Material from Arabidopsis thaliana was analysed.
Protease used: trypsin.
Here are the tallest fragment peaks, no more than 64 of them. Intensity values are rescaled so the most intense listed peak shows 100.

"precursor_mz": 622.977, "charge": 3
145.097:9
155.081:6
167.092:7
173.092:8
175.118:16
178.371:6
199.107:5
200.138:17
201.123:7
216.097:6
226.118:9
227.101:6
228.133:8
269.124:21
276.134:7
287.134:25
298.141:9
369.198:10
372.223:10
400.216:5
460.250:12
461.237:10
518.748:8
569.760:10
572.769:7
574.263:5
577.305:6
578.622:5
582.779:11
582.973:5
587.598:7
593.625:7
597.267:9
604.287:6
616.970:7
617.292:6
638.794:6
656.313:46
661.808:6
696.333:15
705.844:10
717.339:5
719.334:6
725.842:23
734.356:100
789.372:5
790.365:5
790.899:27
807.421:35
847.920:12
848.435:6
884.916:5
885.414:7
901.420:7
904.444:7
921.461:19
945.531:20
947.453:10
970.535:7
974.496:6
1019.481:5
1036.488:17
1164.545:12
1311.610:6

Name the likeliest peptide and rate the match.
ATNIGVFQDNPNNLH(cam)R [highly likely]

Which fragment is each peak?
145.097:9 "a2"
155.081:6 "b2-H2O"
167.092:7 "?"
173.092:8 "b2"
175.118:16 "y1"
178.371:6 "?"
199.107:5 "?"
200.138:17 "NI-CO internal"
201.123:7 "?"
216.097:6 "TN internal"
226.118:9 "?"
227.101:6 "?"
228.133:8 "NI internal"
269.124:21 "b3-H2O"
276.134:7 "FQ internal"
287.134:25 "b3"
298.141:9 "?"
369.198:10 "y2"
372.223:10 "a4"
400.216:5 "b4"
460.250:12 "?"
461.237:10 "y7++"
518.748:8 "y8++"
569.760:10 "?"
572.769:7 "?"
574.263:5 "y9-NH3++"
577.305:6 "?"
578.622:5 "?"
582.779:11 "y9++"
582.973:5 "?"
587.598:7 "?"
593.625:7 "?"
597.267:9 "?"
604.287:6 "?"
616.970:7 "precursor-H2O+++"
617.292:6 "?"
638.794:6 "?"
656.313:46 "y10++"
661.808:6 "?"
696.333:15 "?"
705.844:10 "y11++"
717.339:5 "?"
719.334:6 "?"
725.842:23 "y12-NH3++"
734.356:100 "y12++"
789.372:5 "?"
790.365:5 "?"
790.899:27 "y13++"
807.421:35 "y6"
847.920:12 "y14++"
848.435:6 "?"
884.916:5 "?"
885.414:7 "?"
901.420:7 "?"
904.444:7 "y7-NH3"
921.461:19 "y7"
945.531:20 "?"
947.453:10 "?"
970.535:7 "?"
974.496:6 "?"
1019.481:5 "?"
1036.488:17 "y8"
1164.545:12 "y9"
1311.610:6 "y10"

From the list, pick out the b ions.
b2, b3 and b4.